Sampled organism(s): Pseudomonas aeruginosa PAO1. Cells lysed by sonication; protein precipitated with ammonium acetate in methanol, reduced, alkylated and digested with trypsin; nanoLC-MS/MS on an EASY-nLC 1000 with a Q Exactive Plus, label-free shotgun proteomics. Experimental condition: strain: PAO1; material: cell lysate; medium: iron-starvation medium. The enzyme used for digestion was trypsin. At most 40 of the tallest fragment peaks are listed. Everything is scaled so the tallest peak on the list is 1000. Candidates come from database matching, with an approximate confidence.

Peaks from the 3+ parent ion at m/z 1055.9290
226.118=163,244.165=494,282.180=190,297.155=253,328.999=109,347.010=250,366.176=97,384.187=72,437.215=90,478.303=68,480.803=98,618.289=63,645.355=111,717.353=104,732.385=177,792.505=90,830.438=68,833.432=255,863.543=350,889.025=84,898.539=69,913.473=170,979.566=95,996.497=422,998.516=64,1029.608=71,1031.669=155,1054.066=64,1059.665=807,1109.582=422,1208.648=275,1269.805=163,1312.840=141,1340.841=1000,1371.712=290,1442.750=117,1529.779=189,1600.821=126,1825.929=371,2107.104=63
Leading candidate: LLRGPALAAPVPLAPQASAYVIYTSGSTGVPK
Conf.: 99%
Modified residues: none
Calculated monoisotopic mass: 3164.7598 Da
Mass error: +1.7 ppm
Explained intensity: 89%
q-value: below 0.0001
Source protein: Pyochelin synthetase PchE (pchE, G3XCV2)
Species: Pseudomonas aeruginosa
Measured neutral mass: 3164.765 Da
Peaks accounted for:
226.118,int. PQ
244.165,y2
282.180,int. PAL
297.155,int. APQ
384.187,int. PQAS
478.303,int. PVPLA
480.803,b10++
618.289,int. PQASAY
645.355,y7
732.385,y8
792.505,b8
833.432,y9
863.543,b9
889.025,b19-H2O++
913.473,y18++
979.566,b20++
996.497,y10
1031.669,a11
1054.066,y21++
1059.665,b11
1109.582,y11
1208.648,y12
1269.805,b13
1312.840,a14
1340.841,b14
1371.712,y13
1442.750,y14
1529.779,y15
1600.821,y16
1825.929,y18
2107.104,y21